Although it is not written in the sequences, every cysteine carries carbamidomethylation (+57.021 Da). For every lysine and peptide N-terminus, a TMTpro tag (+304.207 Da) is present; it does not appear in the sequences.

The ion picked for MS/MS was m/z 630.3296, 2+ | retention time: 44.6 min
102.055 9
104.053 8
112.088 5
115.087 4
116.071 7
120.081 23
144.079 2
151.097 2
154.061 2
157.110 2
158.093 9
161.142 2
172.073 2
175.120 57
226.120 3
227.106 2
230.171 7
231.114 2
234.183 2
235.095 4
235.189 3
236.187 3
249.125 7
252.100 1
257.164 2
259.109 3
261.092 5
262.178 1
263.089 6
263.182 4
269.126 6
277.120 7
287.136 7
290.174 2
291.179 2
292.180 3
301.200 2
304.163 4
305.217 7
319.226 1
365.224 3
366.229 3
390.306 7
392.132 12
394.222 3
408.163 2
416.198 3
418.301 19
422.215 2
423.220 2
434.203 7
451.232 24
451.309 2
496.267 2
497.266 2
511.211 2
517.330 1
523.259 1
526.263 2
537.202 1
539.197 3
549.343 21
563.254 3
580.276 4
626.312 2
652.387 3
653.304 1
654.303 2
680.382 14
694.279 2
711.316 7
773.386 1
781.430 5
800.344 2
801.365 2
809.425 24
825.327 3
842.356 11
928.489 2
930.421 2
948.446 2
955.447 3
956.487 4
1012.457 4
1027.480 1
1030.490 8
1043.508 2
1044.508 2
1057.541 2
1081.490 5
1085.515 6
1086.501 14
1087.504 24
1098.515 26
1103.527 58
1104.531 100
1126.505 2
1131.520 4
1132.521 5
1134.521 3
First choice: IMMEFER
Probability: 99%
Chemical formula: C49[13C]7H91N11[15N]2O15S2 | Mass error: +5.7 ppm | Explained intensity: 43% | Bonds covered: 6 of 6 | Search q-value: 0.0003 | Neutral mass: 1258.645 Da | Residues whose order the peaks leave open: none
Identified fragments: 175.120 y1+; 304.163 y2+; 451.232 y3+; 580.276 y4+; 711.316 y5+; 842.356 y6+; 418.301 b1+; 549.343 b2+; 680.382 b3+; 809.425 b4+; 956.487 b5+; 157.110 y1-H2O+; 158.093 y1-NH3+; 287.136 y2-NH3+; 434.203 y3-NH3+; 563.254 y4-NH3+; 825.327 y6-NH3+; 390.306 a1+; 652.387 a3+; 781.430 a4+; 392.132 MME internal; 408.163 MEF internal; 537.202 MEFE internal; 539.197 MMEF internal; 102.055 immonium E; 104.053 immonium M; 112.088 immonium R-NH3; 120.081 immonium F; 305.217 intact tag

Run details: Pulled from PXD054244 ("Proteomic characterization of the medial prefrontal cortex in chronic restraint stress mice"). Sample species: Mus musculus. Sample details: material: medial prefrontal cortex. The protease used was trypsin. The spectra were recorded on Orbitrap Fusion Lumos.